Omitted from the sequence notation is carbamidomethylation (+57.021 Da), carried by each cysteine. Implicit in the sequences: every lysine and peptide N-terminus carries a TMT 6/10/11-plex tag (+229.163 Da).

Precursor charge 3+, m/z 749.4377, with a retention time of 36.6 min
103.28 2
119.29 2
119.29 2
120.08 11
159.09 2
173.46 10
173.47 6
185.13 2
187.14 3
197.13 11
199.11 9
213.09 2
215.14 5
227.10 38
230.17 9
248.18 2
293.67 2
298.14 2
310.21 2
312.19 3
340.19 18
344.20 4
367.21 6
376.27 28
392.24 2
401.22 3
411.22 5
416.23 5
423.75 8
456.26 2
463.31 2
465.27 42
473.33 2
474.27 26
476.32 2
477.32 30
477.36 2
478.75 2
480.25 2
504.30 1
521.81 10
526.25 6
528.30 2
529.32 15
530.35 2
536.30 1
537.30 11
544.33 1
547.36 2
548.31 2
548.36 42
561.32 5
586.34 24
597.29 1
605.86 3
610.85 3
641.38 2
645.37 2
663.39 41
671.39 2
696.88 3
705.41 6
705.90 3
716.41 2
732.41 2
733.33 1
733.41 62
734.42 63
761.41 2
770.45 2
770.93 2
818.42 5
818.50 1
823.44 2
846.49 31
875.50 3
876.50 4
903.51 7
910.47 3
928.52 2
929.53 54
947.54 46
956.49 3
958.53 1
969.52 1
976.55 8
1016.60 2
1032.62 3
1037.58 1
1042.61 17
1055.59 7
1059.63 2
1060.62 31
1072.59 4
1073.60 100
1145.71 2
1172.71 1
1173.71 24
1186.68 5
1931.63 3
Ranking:
* DAIGFITLLPEIADATK	firm, 99%
Modified residues: only the fixed ones; Precursor mass error: -2.8 ppm; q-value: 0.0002; Observed mass: 2245.291 Da; Order not shown by the fragments: D1-A2, E11-I12
Annotated peaks: [(120.08, "Imm-F"), (185.13, "AI internal"), (187.14, "IT-CO internal"), (197.13, "IT-H2O internal"), (199.11, "PE-CO internal"), (215.14, "IT internal"), (227.10, "PE internal"), (230.17, "tag ion"), (340.19, "LPE internal"), (376.27, "y1"), (411.22, "PEIA internal"), (416.23, "b2"), (477.32, "y2"), (526.25, "PEIAD internal"), (528.30, "y8-H2O(2+)"), (529.32, "b3"), (530.35, "y3-H2O"), (537.30, "y8(2+)"), (548.36, "y3"), (586.34, "b4"), (597.29, "PEIADA internal"), (641.38, "y10-H2O(2+)"), (645.37, "y4-H2O"), (663.39, "y4"), (705.41, "a5"), (716.41, "y5-H2O"), (733.41, "b5"), (734.42, "y5"), (846.49, "b6"), (929.53, "b7-H2O"), (947.54, "b7"), (958.53, "y7-H2O"), (976.55, "y7"), (1032.62, "a8"), (1042.61, "b8-H2O"), (1055.59, "y8-H2O"), (1060.62, "b8"), (1073.60, "y8"), (1145.71, "a9"), (1173.71, "b9"), (1186.68, "y9")]

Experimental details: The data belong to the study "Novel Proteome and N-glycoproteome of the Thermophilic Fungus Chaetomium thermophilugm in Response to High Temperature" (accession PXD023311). Species of origin: Thermochaetoides thermophila. The sample: strain: CGMCC 3.17990; material: mycelium; medium: CCM medium; time: 3 days growth; temperature: 30, 50 and 55 °C mixed in one TMT set; fraction: 9. The protease here was trypsin. Instrument used: Q Exactive Plus. Fragmentation used: HCD.